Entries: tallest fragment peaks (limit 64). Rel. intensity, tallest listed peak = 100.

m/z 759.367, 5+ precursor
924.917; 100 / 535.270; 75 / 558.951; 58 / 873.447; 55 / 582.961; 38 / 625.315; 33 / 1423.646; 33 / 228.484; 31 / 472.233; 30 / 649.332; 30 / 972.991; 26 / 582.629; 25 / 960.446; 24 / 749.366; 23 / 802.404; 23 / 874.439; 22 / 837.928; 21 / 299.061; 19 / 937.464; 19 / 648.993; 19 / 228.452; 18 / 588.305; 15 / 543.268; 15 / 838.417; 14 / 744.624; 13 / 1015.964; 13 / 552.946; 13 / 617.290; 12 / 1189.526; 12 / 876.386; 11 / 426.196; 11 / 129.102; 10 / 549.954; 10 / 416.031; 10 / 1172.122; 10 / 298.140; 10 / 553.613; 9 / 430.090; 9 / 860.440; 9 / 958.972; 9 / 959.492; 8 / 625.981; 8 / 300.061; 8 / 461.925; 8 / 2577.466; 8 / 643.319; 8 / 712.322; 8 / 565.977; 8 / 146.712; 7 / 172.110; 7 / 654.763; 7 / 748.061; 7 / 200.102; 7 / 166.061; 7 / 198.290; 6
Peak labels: {"472.23": "y4", "543.27": "y5", "1189.53": "y12", "1423.65": "y14", "712.32": "y14^2", "876.39": "y17^2", "924.92": "y18^2", "960.45": "y19^2", "802.40": "b15^2", "535.27": "b15^3", "837.93": "b16^2", "558.95": "b16^3", "873.45": "b17^2", "582.63": "b17^3", "937.46": "b18^2", "625.32": "b18^3", "972.99": "b19^2", "648.99": "b19^3", "1015.96": "y20-17^2", "172.11": "int(AQ-28)", "200.10": "int(AQ)", "298.14": "int(PAE)", "426.20": "int(PAEQ)", "582.96": "b17^3 iso1", "649.33": "b19^3 iso1"}
Top candidate: KQRPARAGQPHSSSDAAQAPAEQPHSSSDAAQAPCPR
Est. probability: 90%
Modified residues: none; Matched intensity: 67%; Cleavages seen: 10 of 36; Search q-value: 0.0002; Protein's organism: Homo sapiens; Order not fixed by the main ion series: K1-D15, A21-Q23, P24-H25, S26-Q32, P34-R37

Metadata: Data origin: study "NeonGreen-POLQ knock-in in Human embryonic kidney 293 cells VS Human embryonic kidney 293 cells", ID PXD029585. This sample is of Homo sapiens origin. Experimental condition: strain: HEK-293T; material: nuclear extract; extract: mNeonGreen-Trap immunoprecipitation. The protease here was trypsin. The fragmentation method was HCD, and the measurements were made on Orbitrap Exploris 480.